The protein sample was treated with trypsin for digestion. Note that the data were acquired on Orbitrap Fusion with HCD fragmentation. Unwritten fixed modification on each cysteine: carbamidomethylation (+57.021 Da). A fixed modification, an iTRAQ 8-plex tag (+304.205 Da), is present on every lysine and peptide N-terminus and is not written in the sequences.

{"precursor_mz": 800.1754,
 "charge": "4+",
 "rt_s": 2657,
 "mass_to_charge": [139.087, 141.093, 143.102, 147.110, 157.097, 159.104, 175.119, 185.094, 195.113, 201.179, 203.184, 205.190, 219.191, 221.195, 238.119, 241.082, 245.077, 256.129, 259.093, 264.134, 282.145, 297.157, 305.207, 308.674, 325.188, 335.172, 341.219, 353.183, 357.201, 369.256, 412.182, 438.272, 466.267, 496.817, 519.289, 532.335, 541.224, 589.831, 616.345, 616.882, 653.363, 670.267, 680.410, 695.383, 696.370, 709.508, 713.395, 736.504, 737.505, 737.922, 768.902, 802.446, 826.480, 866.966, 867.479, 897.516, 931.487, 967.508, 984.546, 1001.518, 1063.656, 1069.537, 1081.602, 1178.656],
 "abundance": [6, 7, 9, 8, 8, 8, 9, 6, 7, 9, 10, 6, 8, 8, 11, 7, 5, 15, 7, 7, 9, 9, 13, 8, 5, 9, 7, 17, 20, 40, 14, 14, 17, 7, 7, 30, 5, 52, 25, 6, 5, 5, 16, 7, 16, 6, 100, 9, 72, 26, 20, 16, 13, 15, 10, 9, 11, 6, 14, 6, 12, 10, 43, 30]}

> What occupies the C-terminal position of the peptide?
The residue is arginine (R).

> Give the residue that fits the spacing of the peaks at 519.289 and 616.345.
It works out to 97.056, which fits proline (P) (residue mass 97.053).

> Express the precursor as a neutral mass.
3196.672 Da, the result of (m/z minus 1.00728) times 4.

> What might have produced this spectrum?
KPGTAPAQDEEEASPPSALPPGLSSR [confident]

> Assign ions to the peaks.
713.395	y_7
737.505	b_1
589.831	y_12²⁺
1081.602	y_11
369.256	b_1²⁺
532.335	b_5²⁺
1178.656	y_12
737.922	b_9²⁺
616.345	y_6
357.201	y_7²⁺
353.183	internal ASPP
466.267	internal PPSAL
680.410	b_8²⁺
802.446	b_10²⁺
696.370	y_7-NH3
866.966	b_11²⁺
256.129	internal PGT
412.182	internal PAQD
984.546	y_10
826.480	y_8
1063.656	b_5
931.487	b_12²⁺
238.119	internal PGT-H2O
282.145	internal SPP
297.157	internal PAQ
175.119	y_1
897.516	y_9
157.097	internal SP-CO
308.674	y_6²⁺
264.134	internal SPP-H2O
259.093	internal EE
695.383	y_7-H2O
496.817	b_4²⁺
519.289	y_5
195.113	internal PP
241.082	internal EE-H2O
967.508	y_10-NH3
185.094	internal SP
1001.518	b_14-H2O²⁺
709.508	a_1
541.224	internal PAQDE
670.267	internal PAQDEE
245.077	internal DE